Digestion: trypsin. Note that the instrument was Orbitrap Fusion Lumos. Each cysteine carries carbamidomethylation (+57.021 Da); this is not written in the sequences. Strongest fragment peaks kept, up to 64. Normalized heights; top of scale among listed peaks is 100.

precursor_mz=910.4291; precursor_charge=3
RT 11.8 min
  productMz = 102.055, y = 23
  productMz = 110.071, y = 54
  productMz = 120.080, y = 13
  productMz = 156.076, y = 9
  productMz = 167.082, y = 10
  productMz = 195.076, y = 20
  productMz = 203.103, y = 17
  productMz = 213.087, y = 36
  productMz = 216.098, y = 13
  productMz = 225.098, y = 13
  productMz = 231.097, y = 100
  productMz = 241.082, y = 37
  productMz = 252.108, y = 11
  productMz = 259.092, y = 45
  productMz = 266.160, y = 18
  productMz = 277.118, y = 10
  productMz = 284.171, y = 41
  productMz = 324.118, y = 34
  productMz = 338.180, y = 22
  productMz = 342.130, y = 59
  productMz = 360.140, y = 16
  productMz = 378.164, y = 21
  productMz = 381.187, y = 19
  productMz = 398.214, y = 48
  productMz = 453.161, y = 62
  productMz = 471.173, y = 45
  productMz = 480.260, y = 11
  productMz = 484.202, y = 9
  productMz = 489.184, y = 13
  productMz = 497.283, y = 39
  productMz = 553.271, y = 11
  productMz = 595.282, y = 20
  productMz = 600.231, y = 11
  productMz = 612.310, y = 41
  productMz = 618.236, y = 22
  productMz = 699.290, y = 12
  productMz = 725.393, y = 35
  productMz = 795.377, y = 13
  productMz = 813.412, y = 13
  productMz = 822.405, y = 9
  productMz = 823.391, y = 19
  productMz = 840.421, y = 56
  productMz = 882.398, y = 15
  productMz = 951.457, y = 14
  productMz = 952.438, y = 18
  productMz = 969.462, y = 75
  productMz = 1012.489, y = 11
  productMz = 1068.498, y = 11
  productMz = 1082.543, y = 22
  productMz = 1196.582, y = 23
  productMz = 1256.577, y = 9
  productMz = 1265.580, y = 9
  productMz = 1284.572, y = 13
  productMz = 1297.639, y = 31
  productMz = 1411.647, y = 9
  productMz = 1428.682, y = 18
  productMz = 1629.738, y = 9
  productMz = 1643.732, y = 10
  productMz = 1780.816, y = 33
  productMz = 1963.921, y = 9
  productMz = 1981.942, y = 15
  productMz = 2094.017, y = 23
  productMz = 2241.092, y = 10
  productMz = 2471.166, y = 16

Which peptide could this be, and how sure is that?
EETEFLSIHSQMTNLEDIDVNHK
Confidence in the match: confident, 99%

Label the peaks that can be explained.
284.171 y2, 398.214 y3, 497.283 y4, 612.310 y5, 725.393 y6, 840.421 y7, 969.462 y8, 1082.543 y9, 1196.582 y10, 1297.639 y11, 1428.682 y12, 1780.816 y15, 2094.017 y18, 2241.092 y19, 2471.166 y21, 259.092 b2, 360.140 b3, 489.184 b4, 266.160 y2-18, 381.187 y3-17, 480.260 y4-17, 595.282 y5-17, 822.405 y7-18, 823.391 y7-17, 951.457 y8-18, 952.438 y8-17, 1411.647 y12-17, 882.398 y15-17^2, 1963.921 y17-17, 241.082 b2-18, 342.130 b3-18, 471.173 b4-18, 618.236 b5-18, 1068.498 b9-18, 1284.572 b11-17, 102.055 a1, 231.097 a2, 216.098 SQ internal, 225.098 HS internal, 252.108 NH internal, 277.118 EF internal, 338.180 SIH internal, 378.164 TEF internal, 110.071 Imm-H, 120.080 Imm-F

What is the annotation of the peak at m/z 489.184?
mz=489.184; ion=b4; description=the first 4 residues (EETE), charge 1+